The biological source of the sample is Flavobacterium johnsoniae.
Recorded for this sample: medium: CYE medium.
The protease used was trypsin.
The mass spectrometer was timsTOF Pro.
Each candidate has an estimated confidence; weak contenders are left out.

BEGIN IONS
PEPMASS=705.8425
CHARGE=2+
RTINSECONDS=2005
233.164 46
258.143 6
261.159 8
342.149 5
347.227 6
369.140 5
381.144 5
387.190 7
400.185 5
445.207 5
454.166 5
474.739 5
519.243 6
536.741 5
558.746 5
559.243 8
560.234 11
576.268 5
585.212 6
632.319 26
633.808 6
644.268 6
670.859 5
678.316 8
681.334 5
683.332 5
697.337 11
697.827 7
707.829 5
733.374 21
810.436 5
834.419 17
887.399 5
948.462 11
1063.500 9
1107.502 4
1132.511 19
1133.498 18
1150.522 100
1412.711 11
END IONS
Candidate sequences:
1. FISDNTTLDQEK, 99%
Backbone bonds with an ion: 7 of 11; Source protein: Elongation factor Ts (tsf, A5FJI4); Protein's organism: Flavobacterium johnsoniae; Observed mass: 1409.670 Da
Explained peaks:
* 519.243 = y4
* 632.319 = y5
* 733.374 = y6
* 834.419 = y7
* 948.462 = y8
* 474.739 = y8^2
* 1063.500 = y9
* 1150.522 = y10
* 261.159 = b2
* 678.316 = b6
* 258.143 = y2-H2O
* 387.190 = y3-NH3
* 1132.511 = y10-H2O
* 1133.498 = y10-NH3
* 445.207 = b4-H2O
* 559.243 = b5-H2O
* 560.234 = b5-NH3
* 233.164 = a2
* 697.337 = prec-NH3^2